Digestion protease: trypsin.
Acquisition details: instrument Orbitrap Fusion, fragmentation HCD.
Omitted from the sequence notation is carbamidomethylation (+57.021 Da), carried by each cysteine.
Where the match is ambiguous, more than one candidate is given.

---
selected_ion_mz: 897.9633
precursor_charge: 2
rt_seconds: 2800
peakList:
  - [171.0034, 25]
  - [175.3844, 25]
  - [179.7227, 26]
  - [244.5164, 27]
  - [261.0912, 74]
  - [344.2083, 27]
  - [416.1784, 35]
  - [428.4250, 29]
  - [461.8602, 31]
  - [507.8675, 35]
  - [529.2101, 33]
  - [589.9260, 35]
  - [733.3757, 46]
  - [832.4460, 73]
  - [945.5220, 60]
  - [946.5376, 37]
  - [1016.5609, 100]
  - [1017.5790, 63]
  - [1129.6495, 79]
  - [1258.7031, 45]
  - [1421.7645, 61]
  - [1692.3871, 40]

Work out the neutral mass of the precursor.
Take the m/z, subtract 1.00728, multiply what remains by 2, and you get 1793.912 Da.

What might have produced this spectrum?
EMIYELAIVDLTDAAK (confidence 0.99)

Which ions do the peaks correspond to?
261.0912: b2, 733.3757: y7, 832.4460: y8, 945.5220: y9, 1016.5609: y10, 1129.6495: y11, 1258.7031: y12, 1421.7645: y13

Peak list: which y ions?
y7, y8, y9, y10, y11, y12 and y13.